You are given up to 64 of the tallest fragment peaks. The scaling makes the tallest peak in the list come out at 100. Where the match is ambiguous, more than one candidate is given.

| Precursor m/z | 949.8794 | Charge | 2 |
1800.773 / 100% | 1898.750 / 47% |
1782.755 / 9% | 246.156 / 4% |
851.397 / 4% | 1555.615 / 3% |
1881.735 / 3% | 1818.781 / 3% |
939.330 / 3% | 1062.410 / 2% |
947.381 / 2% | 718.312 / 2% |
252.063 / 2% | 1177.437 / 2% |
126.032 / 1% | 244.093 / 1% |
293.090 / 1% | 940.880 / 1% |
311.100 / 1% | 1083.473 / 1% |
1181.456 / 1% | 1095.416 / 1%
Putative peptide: VARLS(+79.97)DDDNDNENDAR 90%
PTMs: phosphorylation on S5
Monoisotopic mass: 1897.7439 Da
Precursor mass error: +0.2 ppm
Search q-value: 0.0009
Protein match: Serine/threonine protein phosphatase 2A regulatory subunit (A0A913Y0K4)
Species: Exaiptasia diaphana
Precursor neutral mass: 1897.744 Da
Residues whose order the peaks leave open: V1-D6, N9-D10, N11-D14, A15-R16
Labelled peaks:
y2: 246.156
y6: 718.312
parent-H2O++: 940.880
y8: 947.381
y9: 1062.410
b10-H3PO4: 1083.473
y10: 1177.437
b10: 1181.456
b14-H3PO4: 1555.615
parent: 1898.750

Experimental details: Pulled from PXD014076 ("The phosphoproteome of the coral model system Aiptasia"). The biological source of the sample is Exaiptasia diaphana. Sample conditions: material: whole anemones; extract: TiO2 phosphopeptide enrichment after high pH fractionation. Cleavage enzyme: trypsin. Where isotope peaks gave a fragment's charge, it was converted to its singly charged m/z.